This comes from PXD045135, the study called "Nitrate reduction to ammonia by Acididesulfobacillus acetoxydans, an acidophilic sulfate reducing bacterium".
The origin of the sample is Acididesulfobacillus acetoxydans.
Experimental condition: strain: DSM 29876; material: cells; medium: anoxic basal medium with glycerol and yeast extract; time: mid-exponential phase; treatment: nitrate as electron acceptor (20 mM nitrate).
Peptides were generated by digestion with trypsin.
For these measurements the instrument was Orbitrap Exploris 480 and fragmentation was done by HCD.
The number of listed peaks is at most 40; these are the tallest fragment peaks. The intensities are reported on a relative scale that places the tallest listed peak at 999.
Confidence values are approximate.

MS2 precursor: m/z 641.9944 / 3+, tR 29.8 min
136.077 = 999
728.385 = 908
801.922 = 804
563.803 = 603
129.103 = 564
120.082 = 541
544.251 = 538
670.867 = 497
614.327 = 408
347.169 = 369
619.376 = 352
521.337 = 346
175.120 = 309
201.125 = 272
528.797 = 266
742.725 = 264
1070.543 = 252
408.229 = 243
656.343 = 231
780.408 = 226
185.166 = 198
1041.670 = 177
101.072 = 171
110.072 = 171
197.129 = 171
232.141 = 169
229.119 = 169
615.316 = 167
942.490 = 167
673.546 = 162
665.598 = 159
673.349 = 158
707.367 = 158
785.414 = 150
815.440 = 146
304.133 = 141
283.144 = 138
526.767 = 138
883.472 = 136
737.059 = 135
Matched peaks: 120.082 (imm. F); 136.077 (imm. Y); 175.120 (y1); 197.129 (int. PV); 201.125 (int. DL-CO); 229.119 (int. DL); 304.133 (b3-H2O); 408.229 (y7++); 563.803 (y10++); 614.327 (y11++); 670.867 (y12++); 728.385 (y13++); 801.922 (y14++); 815.440 (y7)
Top candidate: ASYFDLTPVDLGENARR
Match probability: 90%
Formula: C84H130N24O28 | Precursor error: +6.6 ppm | Matched intensity: 51% | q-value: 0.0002 | Source protein: Glutamine synthetase (DEACI_1897, A0A8S0VWU5) | Protein positions: 151-167 | Organism: Acididesulfobacillus acetoxydans | Residues whose order the peaks leave open: A1-Y3, P8-D10, L11-R16